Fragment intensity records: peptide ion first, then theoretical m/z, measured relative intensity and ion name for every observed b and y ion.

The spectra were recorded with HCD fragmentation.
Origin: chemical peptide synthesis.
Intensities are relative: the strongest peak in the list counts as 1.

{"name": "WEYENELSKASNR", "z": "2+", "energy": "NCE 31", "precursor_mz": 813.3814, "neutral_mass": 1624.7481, "peakList": [[1451.644, 0.04, "b12"], [1439.676, 0.09, "y12"], [1310.634, 0.66, "y11"], [1250.569, 0.02, "b10"], [1147.570, 0.45, "y10"], [1051.437, 0.01, "b8"], [1018.528, 0.67, "y9"], [964.405, 0.02, "b7"], [904.485, 0.31, "y8"], [851.321, 0.08, "b6"], [775.442, 0.58, "y7"], [722.278, 0.02, "b5"], [720.342, 0.28, "y12²⁺"], [662.358, 0.64, "y6"], [655.820, 1.00, "y11²⁺"], [608.235, 0.07, "b4"], [575.326, 0.25, "y5"], [574.289, 0.14, "y10²⁺"], [509.767, 0.16, "y9²⁺"], [479.193, 0.15, "b3"], [452.746, 0.01, "y8²⁺"], [447.231, 0.47, "y4"], [376.194, 0.31, "y3"], [316.129, 0.75, "b2"], [289.162, 0.04, "y2"], [175.119, 0.08, "y1"]]}

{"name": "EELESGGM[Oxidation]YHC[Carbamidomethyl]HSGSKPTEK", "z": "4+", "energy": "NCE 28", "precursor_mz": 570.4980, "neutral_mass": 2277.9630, "peakList": [[954.404, 0.02, "y17²⁺"], [889.883, 0.12, "y16²⁺"], [846.367, 0.04, "y15²⁺"], [833.436, 0.02, "y8"], [817.856, 0.02, "y14²⁺"], [746.404, 0.02, "y7"], [717.314, 0.01, "y19³⁺"], [715.828, 0.03, "y12²⁺"], [674.300, 0.20, "y18³⁺"], [636.605, 0.33, "y17³⁺"], [634.296, 0.04, "y11²⁺"], [593.591, 1.00, "y16³⁺"], [588.251, 0.05, "b5"], [565.767, 0.03, "y10²⁺"], [564.580, 0.33, "y15³⁺"], [545.573, 0.05, "y14³⁺"], [526.566, 0.01, "y13³⁺"], [501.219, 0.01, "b4"], [485.751, 0.01, "y9²⁺"], [477.554, 0.01, "y12³⁺"], [474.256, 0.01, "y4"], [417.222, 0.02, "y8²⁺"], [372.177, 0.02, "b3"], [276.155, 0.01, "y2"], [259.092, 0.13, "b2"], [147.113, 0.02, "y1"]]}

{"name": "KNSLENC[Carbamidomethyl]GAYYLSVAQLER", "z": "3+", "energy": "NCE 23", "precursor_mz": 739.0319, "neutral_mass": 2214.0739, "peakList": [[1599.747, 0.01, "b14"], [1500.679, 0.02, "b13"], [1413.647, 0.05, "b12"], [1300.563, 0.18, "b11"], [1241.652, 0.07, "y10"], [1137.499, 0.28, "b10"], [1078.589, 0.17, "y9"], [1020.988, 0.01, "b18²⁺"], [974.436, 0.21, "b9"], [956.467, 0.04, "b17²⁺"], [915.526, 0.40, "y8"], [903.399, 0.04, "b8"], [899.925, 0.02, "b16²⁺"], [835.896, 0.05, "b15²⁺"], [822.396, 0.01, "y14²⁺"], [802.442, 1.00, "y7"], [800.377, 0.02, "b14²⁺"], [750.843, 0.13, "b13²⁺"], [715.410, 0.37, "y6"], [707.327, 0.16, "b12²⁺"], [686.347, 0.02, "b6"], [650.785, 0.31, "b11²⁺"], [621.330, 0.02, "y10²⁺"], [616.341, 0.83, "y5"], [572.304, 0.04, "b5"], [569.253, 0.16, "b10²⁺"], [545.304, 0.31, "y4"], [539.798, 0.05, "y9²⁺"], [487.722, 0.06, "b9²⁺"], [458.267, 0.08, "y8²⁺"], [452.203, 0.01, "b8²⁺"], [443.261, 0.02, "b4"], [417.246, 0.12, "y3"], [401.725, 0.05, "y7²⁺"], [358.208, 0.02, "y6²⁺"], [330.177, 0.01, "b3"], [308.674, 0.01, "y5²⁺"], [304.162, 0.13, "y2"], [273.156, 0.01, "y4²⁺"], [175.119, 0.08, "y1"]]}

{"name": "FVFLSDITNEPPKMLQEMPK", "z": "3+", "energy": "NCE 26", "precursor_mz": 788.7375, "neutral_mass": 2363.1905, "peakList": [[1198.632, 0.13, "y10"], [1109.068, 0.05, "y19²⁺"], [1061.023, 0.25, "b18²⁺"], [1059.534, 1.00, "y18²⁺"], [986.000, 0.36, "y17²⁺"], [929.458, 0.83, "y16²⁺"], [885.942, 0.17, "y15²⁺"], [876.432, 0.01, "y7"], [828.428, 0.12, "y14²⁺"], [771.886, 0.14, "y13²⁺"], [745.391, 0.01, "y6"], [721.363, 0.03, "y12²⁺"], [709.356, 0.01, "b6"], [599.820, 0.09, "y10²⁺"], [594.329, 0.01, "b5"], [507.297, 0.05, "b4"], [394.213, 0.26, "b3"], [375.206, 0.03, "y3"], [247.144, 0.54, "b2"], [244.166, 0.13, "y2"], [147.113, 0.04, "y1"]]}

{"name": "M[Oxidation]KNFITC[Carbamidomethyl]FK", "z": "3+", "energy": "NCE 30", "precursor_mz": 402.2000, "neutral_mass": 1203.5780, "peakList": [[668.344, 0.05, "y5"], [650.333, 0.01, "b5"], [555.260, 1.00, "y4"], [537.249, 0.41, "b4"], [454.212, 0.22, "y3"], [390.181, 0.14, "b3"], [294.181, 0.42, "y2"], [278.133, 0.04, "y4²⁺"], [276.138, 0.10, "b2"], [269.128, 0.02, "b4²⁺"], [147.113, 0.11, "y1"]]}

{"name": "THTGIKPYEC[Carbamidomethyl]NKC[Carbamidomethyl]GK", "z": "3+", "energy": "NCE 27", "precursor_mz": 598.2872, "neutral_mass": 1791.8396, "peakList": [[1155.492, 0.17, "y9"], [895.376, 0.05, "y7"], [777.874, 1.00, "y13²⁺"], [727.350, 0.30, "y12²⁺"], [642.297, 0.10, "y10²⁺"], [578.250, 0.17, "y9²⁺"], [510.267, 0.05, "b5"], [492.260, 0.04, "y4"], [364.165, 0.06, "y3"], [340.162, 0.07, "b3"], [239.114, 0.60, "b2"], [204.134, 0.08, "y2"], [147.113, 0.11, "y1"]]}